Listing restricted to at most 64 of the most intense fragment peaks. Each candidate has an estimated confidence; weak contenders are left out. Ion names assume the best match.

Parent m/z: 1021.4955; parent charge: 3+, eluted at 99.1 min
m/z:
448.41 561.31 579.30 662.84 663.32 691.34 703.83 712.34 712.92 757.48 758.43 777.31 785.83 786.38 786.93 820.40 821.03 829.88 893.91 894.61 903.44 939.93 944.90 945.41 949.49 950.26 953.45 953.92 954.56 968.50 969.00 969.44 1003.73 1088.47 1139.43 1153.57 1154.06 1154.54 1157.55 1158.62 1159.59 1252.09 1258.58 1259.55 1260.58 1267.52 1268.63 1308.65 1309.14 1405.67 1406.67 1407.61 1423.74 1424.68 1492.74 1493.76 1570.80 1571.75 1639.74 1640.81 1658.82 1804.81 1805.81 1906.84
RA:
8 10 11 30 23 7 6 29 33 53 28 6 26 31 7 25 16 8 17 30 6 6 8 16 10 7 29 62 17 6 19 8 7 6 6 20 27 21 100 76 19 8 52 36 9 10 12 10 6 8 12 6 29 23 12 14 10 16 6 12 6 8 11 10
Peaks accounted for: y4 (448.41) | y5 (561.31) | y7 (757.48) | y9 (945.41) | y11 (1157.55) | y11^2 (579.30) | y12 (1258.58) | y13 (1405.67) | y13^2 (703.83) | y14 (1492.74) | b4 (691.34) | b6 (949.49) | b8 (1153.57) | b9 (1267.52) | b10^2 (662.84) | b11 (1423.74) | b11^2 (712.34) | b12 (1570.80) | b12^2 (786.38) | b13^2 (829.88) | b14 (1804.81) | b15^2 (953.92) | b18^2 (1088.47) | b21^2 (1252.09) | y11-H2O (1139.43) | b11-NH3 (1406.67) | b13-NH3 (1640.81) | b14-H2O^2 (893.91) | b5 or y15^2 (820.40) | y7 isotope (758.43) | y11 isotope (1158.62) | y12 isotope (1259.55) | b11-NH3 isotope (1407.61) | b11 isotope (1424.68) | b14 isotope (1805.81)
Peptide matches:
#1 [TMTpro]-GTEVEEGFNGVFSFTPDGMPVLGESR: 99%
Mods: a TMTpro tag on the N-terminus; Precursor mass error: -0.6 ppm; Explained intensity: 66%; Bonds covered: 15 of 25; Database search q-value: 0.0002; Source protein: Dimethylglycine oxidase (KY5_1140, A0A291Q3R3); Organism: Streptomyces formicae; Order not shown by the fragments: G1-V4, G7-F8, P16-D17, P20-V21, G23-R26

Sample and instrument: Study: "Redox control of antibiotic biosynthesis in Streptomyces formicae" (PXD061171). The material is from Streptomyces formicae. Conditions of this sample: material: whole-cell biomass; medium: SFM agar; time: 5 days growth. The digest was prepared with trypsin. Instrument and fragmentation method: Orbitrap Eclipse, CID. Fragment masses are of low resolution, good to about 0.5 m/z.